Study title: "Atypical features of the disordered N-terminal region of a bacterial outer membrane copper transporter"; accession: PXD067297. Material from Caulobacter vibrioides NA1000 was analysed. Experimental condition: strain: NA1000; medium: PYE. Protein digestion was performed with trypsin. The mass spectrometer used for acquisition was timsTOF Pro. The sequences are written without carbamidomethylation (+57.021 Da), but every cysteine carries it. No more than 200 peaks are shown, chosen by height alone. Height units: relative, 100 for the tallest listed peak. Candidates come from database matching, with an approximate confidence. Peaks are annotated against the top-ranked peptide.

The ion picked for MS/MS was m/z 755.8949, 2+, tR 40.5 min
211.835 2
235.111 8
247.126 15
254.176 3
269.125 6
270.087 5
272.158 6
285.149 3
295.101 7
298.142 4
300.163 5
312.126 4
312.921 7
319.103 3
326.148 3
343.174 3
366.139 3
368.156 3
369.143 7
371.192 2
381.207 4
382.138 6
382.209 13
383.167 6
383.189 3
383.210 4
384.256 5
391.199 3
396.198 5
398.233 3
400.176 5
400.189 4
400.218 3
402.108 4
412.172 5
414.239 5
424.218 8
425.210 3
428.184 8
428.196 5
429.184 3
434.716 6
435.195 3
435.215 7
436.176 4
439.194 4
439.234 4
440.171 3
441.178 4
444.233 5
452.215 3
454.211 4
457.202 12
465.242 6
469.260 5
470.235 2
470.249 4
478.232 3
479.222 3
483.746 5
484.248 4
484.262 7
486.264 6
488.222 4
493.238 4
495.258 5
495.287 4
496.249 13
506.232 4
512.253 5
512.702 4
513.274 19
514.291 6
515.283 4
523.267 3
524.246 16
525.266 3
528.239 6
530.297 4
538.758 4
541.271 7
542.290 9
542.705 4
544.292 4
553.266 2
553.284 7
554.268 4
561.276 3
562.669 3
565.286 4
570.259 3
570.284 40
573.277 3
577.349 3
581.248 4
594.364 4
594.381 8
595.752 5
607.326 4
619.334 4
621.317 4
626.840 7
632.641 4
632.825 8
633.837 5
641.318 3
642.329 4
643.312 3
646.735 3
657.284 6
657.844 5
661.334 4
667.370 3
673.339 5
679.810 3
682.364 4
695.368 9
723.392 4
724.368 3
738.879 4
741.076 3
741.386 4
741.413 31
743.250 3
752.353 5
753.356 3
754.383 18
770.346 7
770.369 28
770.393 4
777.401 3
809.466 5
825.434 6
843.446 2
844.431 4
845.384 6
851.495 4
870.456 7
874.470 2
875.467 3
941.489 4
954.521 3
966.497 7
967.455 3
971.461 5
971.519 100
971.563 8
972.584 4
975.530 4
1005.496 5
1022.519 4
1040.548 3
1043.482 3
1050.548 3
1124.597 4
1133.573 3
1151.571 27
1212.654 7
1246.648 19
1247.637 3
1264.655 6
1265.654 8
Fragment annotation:
- 247.126: y2+ +VE
- 741.413: y7+
- 870.456: y8+ +E
- 941.489: y9+ +A
- 457.202: b5+
- 570.284: b6+ +L
- 641.318: b7+ +A
- 770.369: b8+ +E
- 966.497: b10+ +PV
- 1151.571: b12+ +GQ
- 1264.655: b13+ +I
- 368.156: b4-H2O+
- 369.143: b4-NH3+
- 439.194: b5-H2O+
- 553.266: b6-NH3+
- 752.353: b8-H2O+
- 1005.496: b11-H2O+
- 1133.573: b12-H2O+
- 1246.648: b13-H2O+
- 542.290: a6+
- 298.142: AEP internal
- 371.192: ADAL internal
- 382.209: PVGQ internal
- 594.364: PVGQIV internal
- 383.210: PVGQ internal isotope
- 753.356: b8-H2O+ isotope
- 1265.654: b13+ isotope
Match: QAADALAEPVGQIVE (0.99)
Theoretical neutral mass: 1509.7675 Da; Precursor mass error: +5.1 ppm; Cleavages seen: 7 of 14; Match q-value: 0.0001; Residues whose order the peaks leave open: Q1-A5, P9-V10, G11-Q12, V14-E15